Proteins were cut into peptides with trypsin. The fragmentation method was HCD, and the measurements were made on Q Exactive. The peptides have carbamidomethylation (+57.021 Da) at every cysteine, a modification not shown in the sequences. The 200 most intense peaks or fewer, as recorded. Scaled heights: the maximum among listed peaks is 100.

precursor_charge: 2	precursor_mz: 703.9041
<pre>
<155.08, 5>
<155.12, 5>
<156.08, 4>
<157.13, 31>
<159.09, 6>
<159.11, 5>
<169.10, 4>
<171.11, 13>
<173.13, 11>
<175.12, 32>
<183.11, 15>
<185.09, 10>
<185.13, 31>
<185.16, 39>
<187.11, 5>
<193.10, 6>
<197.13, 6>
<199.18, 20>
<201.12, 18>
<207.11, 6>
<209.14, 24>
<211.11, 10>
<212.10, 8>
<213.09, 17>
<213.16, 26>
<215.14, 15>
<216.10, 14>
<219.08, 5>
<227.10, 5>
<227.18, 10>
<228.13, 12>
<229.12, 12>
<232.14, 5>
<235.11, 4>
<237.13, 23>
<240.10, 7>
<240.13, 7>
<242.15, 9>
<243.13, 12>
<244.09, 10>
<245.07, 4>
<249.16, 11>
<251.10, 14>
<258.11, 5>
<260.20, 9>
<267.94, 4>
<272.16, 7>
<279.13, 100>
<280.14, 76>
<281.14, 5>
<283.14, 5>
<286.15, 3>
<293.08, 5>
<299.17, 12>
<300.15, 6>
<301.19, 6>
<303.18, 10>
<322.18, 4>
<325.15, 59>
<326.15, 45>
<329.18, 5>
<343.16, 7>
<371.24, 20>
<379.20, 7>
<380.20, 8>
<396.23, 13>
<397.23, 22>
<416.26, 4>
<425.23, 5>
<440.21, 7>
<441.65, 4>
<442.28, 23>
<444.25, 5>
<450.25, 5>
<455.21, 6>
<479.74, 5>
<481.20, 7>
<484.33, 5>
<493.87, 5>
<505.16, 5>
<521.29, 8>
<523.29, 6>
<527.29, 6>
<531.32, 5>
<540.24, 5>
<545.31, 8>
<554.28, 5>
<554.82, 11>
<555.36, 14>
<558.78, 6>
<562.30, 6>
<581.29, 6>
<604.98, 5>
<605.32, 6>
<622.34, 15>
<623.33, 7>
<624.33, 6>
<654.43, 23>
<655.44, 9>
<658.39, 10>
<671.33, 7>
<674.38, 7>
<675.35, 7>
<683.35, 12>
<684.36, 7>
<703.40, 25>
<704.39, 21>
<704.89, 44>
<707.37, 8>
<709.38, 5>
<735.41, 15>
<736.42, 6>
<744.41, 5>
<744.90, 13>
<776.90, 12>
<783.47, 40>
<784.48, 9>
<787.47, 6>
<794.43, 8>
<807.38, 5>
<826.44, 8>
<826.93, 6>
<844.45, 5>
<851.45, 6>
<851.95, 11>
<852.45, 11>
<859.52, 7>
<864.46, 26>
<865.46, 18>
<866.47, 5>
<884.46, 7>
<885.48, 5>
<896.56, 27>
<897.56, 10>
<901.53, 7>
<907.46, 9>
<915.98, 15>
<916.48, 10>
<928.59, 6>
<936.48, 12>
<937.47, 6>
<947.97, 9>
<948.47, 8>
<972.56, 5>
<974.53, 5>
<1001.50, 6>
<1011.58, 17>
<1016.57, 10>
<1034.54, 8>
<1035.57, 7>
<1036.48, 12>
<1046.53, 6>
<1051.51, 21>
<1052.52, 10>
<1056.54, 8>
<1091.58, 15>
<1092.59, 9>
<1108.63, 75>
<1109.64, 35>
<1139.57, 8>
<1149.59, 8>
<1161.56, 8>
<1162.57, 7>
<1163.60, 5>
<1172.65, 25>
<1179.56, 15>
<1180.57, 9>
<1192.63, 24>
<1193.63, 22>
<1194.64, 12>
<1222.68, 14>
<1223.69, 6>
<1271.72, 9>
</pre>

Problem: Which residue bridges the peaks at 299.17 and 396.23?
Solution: They sit 97.06 apart, and that matches proline (P) (residue mass 97.05).

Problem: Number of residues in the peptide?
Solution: 13 residues in total.

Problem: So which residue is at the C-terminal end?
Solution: R, that is, arginine.

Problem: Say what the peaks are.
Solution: 175.12: y1, 371.24: y3, 442.28: y4, 555.36: y5, 654.43: y6, 783.47: y7, 896.56: y8, 1011.58: y9, 1108.63: y10, 554.82: y10(2+), 1222.68: y11, 185.13: b2, 299.17: b3, 396.23: b4, 379.20: b4-NH3, 157.13: a2, 440.21: internal LNPD, 455.21: internal PDIE, 554.28: internal PDIEV, 655.44: y6 iso1, 784.48: y7 iso1, 897.56: y8 iso1, 1109.64: y10 iso1, 1223.69: y11 iso1

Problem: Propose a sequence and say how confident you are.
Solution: ALNPDIEVLAPVR 99%

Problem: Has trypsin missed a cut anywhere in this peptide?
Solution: Missed cleavages: none.

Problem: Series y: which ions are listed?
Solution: y1, y3, y4, y5, y6, y7, y8, y9, y10 and y11.

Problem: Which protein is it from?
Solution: Argininosuccinate synthase (argG, O67213), residues 133 to 145.

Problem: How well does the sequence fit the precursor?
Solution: Since the calculated m/z is 703.9037, the error works out to +0.5 ppm.